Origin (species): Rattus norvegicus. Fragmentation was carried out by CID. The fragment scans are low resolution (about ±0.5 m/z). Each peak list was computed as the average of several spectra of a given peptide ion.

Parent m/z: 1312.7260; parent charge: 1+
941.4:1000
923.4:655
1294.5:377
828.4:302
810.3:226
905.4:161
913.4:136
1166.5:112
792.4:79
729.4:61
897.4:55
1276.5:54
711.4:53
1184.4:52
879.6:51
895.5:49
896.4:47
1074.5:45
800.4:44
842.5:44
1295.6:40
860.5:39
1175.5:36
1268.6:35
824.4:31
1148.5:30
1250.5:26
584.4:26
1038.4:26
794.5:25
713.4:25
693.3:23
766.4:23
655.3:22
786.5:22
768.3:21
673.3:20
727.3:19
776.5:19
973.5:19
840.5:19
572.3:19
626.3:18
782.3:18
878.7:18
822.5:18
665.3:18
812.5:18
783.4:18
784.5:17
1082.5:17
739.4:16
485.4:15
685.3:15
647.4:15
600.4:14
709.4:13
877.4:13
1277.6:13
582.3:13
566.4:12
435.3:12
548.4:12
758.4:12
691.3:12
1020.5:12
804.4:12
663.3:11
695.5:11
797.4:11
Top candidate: HTTIFEVLPQK 0.99
Formula: C61H97N15O17 | Calculated monoisotopic mass: 1311.7187 Da | Protein match: Serotransferrin (Tf, P12346) | Residues: 226-236 | Residues whose order the peaks leave open: H1-V7, P9-Q10
Assignments: 810.3 is b7-H2O, 828.4 is b7, 913.4 is a8, 923.4 is b8-H2O, 941.4 is b8, 1148.5 is b10-H2O, 1166.5 is b10, 1294.5 is parent-H2O